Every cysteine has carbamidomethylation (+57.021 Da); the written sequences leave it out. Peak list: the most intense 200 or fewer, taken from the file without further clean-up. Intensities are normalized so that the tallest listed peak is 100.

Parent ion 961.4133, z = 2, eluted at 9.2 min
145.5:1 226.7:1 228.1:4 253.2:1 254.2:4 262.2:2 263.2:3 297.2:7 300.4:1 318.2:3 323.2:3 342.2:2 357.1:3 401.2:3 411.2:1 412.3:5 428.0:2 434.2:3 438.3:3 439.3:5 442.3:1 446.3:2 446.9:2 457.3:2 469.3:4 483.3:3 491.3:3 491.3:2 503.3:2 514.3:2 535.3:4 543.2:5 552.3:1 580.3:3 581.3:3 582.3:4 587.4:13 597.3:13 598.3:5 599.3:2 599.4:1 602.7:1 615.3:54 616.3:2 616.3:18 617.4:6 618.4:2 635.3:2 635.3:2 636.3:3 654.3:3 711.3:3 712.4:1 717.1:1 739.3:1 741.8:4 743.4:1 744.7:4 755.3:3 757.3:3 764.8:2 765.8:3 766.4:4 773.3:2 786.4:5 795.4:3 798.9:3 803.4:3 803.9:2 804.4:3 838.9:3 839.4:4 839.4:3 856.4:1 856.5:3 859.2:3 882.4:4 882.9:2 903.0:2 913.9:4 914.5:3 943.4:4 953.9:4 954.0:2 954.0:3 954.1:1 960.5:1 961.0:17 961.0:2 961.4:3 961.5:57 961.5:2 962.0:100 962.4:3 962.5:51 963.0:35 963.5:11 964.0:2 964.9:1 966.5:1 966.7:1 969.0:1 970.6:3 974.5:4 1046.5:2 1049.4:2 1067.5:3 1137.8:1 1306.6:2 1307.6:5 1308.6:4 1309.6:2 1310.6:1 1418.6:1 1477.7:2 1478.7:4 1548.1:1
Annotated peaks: no assignments
Peptide: not identified
Observed mass: 1920.812 Da

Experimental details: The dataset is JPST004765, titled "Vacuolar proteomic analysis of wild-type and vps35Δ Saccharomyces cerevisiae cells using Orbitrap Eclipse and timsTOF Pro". The sample material stems from Saccharomyces cerevisiae. Digest: trypsin. Fragment m/z values are accurate only to about 0.5.